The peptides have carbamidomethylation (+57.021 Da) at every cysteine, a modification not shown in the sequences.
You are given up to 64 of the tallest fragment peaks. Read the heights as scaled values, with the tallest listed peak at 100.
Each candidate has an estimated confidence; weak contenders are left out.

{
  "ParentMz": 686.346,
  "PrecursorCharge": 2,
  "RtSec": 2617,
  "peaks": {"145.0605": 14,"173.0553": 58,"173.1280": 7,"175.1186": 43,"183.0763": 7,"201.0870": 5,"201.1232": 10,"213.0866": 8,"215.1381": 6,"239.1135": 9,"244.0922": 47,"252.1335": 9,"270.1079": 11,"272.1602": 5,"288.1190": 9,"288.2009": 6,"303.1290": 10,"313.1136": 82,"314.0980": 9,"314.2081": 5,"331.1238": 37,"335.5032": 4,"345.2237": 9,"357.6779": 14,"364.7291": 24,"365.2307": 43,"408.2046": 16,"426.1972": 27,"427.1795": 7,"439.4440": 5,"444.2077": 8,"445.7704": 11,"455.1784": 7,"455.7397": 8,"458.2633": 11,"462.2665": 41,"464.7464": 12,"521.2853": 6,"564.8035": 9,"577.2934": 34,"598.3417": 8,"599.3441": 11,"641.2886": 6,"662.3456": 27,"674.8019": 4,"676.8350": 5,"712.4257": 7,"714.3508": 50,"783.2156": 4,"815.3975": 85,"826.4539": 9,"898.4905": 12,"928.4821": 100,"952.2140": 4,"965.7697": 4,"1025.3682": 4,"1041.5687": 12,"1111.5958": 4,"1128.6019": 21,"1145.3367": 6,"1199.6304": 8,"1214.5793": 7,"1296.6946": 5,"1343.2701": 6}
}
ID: [+43.0058]-EASILTHDSSIR (very high, 99%)
Mods: carbamylation on the N-terminus
Chemical formula: C56H94N18O22
Calculated mass: 1370.6790 Da
Explained intensity: 72%
Backbone bonds with an ion: 10 of 11
Protein: Fibrinogen gamma chain (FGG, P02679)
Protein positions: 123-134
Organism: Homo sapiens
Stretches of unproven order: none
Fragment annotation: 145.06 a1; 173.06 b1; 173.13 int(SI-CO); 175.12 y1; 201.12 int(SI); 215.14 int(LT); 239.11 int(TH); 244.09 b2; 272.16 int(ASI); 288.20 y2; 303.13 a3; 313.11 b3-H2O; 314.21 int(SIL); 331.12 b3; 357.68 y6(2+); 408.20 y7(2+); 426.20 b4-H2O; 444.21 b4; 455.74 y8-H2O(2+); 462.27 y4; 464.75 y8(2+); 521.29 y9(2+); 564.80 y10(2+); 577.29 y5; 714.35 y6; 815.40 y7; 928.48 y8; 1041.57 y9; 1128.60 y10; 1199.63 y11

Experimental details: The sample originates from Homo sapiens. Spectra were acquired by HCD fragmentation.